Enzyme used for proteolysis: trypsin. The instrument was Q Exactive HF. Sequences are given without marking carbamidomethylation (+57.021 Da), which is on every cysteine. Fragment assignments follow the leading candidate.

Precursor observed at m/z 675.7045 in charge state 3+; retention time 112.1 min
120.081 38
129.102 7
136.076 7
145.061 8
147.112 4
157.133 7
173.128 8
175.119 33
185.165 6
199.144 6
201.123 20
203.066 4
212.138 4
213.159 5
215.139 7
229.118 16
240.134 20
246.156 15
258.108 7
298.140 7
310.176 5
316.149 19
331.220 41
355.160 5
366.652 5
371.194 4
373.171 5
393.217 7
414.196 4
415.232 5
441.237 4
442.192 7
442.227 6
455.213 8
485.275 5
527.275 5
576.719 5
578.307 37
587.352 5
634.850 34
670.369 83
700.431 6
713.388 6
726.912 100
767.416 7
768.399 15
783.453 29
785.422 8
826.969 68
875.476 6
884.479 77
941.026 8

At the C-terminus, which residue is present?
The residue is arginine (R).

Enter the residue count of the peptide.
The peptide has 19 residues.

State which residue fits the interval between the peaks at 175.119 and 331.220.
The two peaks differ by 156.101; this matches arginine (R), residue mass 156.101.

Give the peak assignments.
175.119: y1 +R | 331.220: y2 +R | 785.422: y6 | 393.217: y6^2+ | 485.275: y8^2+ +AI | 578.307: y10^2+ +GE | 634.850: y11^2+ +L | 670.369: y12^2+ +A | 726.912: y13^2+ +L | 783.453: y14^2+ +L | 826.969: y15^2+ +S | 884.479: y16^2+ +D | 941.026: y17^2+ +I | 145.061: b2 +GS | 373.171: b4 +ID | 767.416: y6-H2O | 768.399: y6-NH3 | 875.476: y16-H2O^2+ | 240.134: b3-H2O | 355.160: b4-H2O | 442.192: b5-H2O | 173.128: internal SI-CO | 201.123: internal SI | 203.066: internal DS | 229.118: internal ID | 258.108: internal GEA | 298.140: internal SID-H2O | 316.149: internal SID | 371.194: internal ALGE | 455.213: internal PLED

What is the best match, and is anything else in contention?
GSIDSLLALGEAIPLEDRR - high

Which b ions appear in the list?
b2 and b4.

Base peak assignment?
You are looking at y13^2+ at m/z 726.912, which corresponds to the last 13 residues (LALGEAIPLEDRR), charge 2+.